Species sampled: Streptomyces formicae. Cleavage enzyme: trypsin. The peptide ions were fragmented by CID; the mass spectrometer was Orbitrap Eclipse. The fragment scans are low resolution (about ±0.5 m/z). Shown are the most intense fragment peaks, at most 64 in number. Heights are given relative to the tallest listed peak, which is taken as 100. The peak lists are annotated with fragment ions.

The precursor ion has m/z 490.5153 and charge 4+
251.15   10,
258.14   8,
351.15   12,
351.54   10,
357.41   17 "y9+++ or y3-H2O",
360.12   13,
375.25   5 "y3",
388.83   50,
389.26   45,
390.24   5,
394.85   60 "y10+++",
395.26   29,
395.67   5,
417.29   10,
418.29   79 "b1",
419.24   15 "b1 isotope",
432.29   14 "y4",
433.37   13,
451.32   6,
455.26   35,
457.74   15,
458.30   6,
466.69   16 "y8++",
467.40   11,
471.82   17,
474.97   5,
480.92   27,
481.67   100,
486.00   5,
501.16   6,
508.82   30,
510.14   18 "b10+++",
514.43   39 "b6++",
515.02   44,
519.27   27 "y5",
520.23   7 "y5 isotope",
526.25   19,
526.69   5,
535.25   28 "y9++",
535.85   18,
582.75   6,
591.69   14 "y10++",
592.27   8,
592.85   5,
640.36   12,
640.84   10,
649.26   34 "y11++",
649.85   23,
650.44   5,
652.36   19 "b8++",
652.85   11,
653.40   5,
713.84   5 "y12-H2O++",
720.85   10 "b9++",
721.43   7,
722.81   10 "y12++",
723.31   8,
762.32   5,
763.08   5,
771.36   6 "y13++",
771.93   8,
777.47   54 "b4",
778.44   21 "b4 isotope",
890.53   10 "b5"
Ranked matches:
#1 (tmtpro)-IPFDLHFEHSGTVR - high, 99%
PTMs: a TMTpro tag on the N-terminus
Formula: C84[13C]7H136N22[15N]2O24
Monoisotopic mass: 1958.0335 Da
Error: -0.7 ppm
Bond coverage: 10 of 13
Protein: Cytoplasmic membrane protein FsxA (KY5_0614c, A0A291Q219)
Position in protein: 154-167
Measured neutral mass: 1958.032 Da
Order not shown by the fragments: F7-E8, T12-R14